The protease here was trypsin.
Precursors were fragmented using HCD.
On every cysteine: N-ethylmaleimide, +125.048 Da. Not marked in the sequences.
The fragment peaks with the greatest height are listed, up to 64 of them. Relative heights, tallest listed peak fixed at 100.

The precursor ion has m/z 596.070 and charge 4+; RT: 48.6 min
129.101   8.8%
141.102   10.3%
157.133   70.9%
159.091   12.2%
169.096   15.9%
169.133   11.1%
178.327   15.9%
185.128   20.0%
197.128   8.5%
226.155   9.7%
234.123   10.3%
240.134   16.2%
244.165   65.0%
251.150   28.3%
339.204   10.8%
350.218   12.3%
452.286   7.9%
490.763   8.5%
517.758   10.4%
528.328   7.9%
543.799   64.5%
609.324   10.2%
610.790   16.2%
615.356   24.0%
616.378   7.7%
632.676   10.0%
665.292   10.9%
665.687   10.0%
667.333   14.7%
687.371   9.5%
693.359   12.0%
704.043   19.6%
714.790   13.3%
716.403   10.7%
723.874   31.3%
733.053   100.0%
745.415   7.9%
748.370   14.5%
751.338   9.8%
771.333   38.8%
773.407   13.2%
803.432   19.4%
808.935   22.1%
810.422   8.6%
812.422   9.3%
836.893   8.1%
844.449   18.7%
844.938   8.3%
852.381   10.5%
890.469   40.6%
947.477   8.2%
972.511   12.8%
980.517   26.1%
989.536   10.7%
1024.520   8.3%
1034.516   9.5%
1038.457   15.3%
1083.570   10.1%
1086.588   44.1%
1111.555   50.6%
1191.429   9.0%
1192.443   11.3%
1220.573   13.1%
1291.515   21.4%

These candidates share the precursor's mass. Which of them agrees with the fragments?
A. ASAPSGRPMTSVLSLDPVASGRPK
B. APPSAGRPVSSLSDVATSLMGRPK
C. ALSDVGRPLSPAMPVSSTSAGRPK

C
b and y ions matched: 2 for A, 2 for B and 16 for C.

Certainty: secure, 99%
Peak labels: 244.165: y2, 528.328: y5, 615.356: y6, 716.403: y7, 803.432: y8, 890.469: y9, 989.536: y10, 1086.588: y11, 543.799: y11++, 609.324: y12++, 693.359: y14++, 632.676: y19+++, 665.687: y20+++, 704.043: y21+++, 733.053: y22+++, 185.128: b2, 129.101: y1-H2O, 226.155: y2-H2O, 972.511: y10-NH3, 157.133: a2, 141.102: PA-CO internal, 169.096: PA internal, 169.133: PV-CO internal, 197.128: PV internal